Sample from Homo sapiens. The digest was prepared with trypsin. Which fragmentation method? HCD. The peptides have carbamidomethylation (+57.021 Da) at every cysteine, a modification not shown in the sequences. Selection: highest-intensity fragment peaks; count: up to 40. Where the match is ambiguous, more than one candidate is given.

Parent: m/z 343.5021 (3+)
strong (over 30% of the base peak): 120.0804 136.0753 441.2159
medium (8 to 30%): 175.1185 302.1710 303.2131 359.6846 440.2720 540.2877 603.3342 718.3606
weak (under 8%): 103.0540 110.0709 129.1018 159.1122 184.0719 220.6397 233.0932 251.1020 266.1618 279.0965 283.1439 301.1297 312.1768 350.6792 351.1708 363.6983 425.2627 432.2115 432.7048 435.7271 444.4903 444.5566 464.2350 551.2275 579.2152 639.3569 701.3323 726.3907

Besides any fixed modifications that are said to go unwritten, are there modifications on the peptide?
Yes. Reportable: deamidation on N3.

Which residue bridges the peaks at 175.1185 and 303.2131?
The separation is 128.0946, consistent with lysine (K) at residue mass 128.0950.

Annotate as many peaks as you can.
imm H 110.0709
imm F 120.0804
imm Y 136.0753
y(1) 175.1185
y(3)++ 220.6397
int. YN[+0.9840]-CO 251.1020
int. HK 266.1618
int. YN[+0.9840] 279.0965
a(2) 283.1439
int. YH 301.1297
y(4)++ 302.1710
y(2) 303.2131
y(5)-NH3++ 351.1708
y(5)++ 359.6846
y(6)-NH3++ 432.7048
y(3) 440.2720
y(6)++ 441.2159
int. YN[+0.9840]YH 579.2152
y(4) 603.3342
y(5)-NH3 701.3323
y(5) 718.3606

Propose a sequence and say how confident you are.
{"FYN[+0.9840]YHKR": "firm, 99%"}

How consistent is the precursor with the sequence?
Referenced to the computed m/z of 343.5031, the error is -3.0 ppm.